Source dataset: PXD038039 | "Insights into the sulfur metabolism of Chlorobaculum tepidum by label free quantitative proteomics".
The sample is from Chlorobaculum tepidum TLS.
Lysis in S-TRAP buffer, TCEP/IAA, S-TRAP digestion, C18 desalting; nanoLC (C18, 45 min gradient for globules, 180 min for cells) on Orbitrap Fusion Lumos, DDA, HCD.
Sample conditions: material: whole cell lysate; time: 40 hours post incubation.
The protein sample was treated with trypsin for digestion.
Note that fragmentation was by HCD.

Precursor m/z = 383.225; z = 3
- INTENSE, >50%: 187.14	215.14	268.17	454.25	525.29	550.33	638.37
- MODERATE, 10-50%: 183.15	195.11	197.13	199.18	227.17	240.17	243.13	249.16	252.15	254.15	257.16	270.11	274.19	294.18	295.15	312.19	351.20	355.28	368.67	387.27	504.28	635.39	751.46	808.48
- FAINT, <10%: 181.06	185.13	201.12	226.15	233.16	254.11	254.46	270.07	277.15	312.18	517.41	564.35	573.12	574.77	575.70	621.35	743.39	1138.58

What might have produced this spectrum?
IEPGLLAAAHR - 0.99

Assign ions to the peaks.
215.14: a2
243.13: b2
268.17: int. PGL
295.15: y2-NH3
312.18: y2
312.19: a3
454.25: y4
525.29: y5
621.35: y6-NH3
638.37: y6
751.46: y7
808.48: y8